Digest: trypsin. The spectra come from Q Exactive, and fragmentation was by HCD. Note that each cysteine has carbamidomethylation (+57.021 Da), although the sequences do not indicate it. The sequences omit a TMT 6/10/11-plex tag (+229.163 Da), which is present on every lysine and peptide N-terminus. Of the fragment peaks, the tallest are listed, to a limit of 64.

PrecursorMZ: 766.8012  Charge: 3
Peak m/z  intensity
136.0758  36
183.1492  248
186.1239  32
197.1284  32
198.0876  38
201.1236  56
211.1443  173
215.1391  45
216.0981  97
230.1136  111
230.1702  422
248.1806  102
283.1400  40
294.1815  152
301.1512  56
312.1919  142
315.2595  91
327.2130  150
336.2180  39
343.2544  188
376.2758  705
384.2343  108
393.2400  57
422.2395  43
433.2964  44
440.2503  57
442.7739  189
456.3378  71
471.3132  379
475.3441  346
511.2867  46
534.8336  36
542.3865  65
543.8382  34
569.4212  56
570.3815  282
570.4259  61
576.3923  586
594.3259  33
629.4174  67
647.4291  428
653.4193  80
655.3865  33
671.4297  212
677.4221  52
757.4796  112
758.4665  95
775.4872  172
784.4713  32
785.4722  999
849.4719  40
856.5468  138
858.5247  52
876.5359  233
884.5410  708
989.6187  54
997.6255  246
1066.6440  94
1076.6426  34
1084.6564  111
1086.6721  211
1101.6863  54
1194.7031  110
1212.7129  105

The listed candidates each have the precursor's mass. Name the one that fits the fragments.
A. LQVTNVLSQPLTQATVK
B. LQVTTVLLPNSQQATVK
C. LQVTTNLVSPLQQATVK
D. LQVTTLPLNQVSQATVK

Candidate A. The matched b and y ions number 18 for A, 9 for B, 9 for C and 9 for D.

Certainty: 99%
Marked peaks:
ion	m/z
int. PL-CO	183.1492
int. LT-H2O	197.1284
int. TN-H2O	198.0876
int. VT	201.1236
int. PL	211.1443
int. LT	215.1391
int. TN	216.0981
int. TQ	230.1136
whole tag	230.1702
int. TQA-H2O	283.1400
int. PLT-H2O	294.1815
int. TQA	301.1512
int. PLT	312.1919
a1	315.2595
b1	343.2544
y1	376.2758
int. QPLT	440.2503
b2	471.3132
y2	475.3441
int. PLTQA	511.2867
y8-H2O++	534.8336
a3	542.3865
y8++	543.8382
b3	570.3815
y3	576.3923
y4-H2O	629.4174
y4	647.4291
b4-H2O	653.4193
b4	671.4297
y5-H2O	757.4796
y5-NH3	758.4665
y5	775.4872
b5	785.4722
a6	856.5468
y6-H2O	858.5247
y6	876.5359
b6	884.5410
y7	989.6187
b7	997.6255
b8-H2O	1066.6440
b8	1084.6564
y8	1086.6721
b9-H2O	1194.7031
b9	1212.7129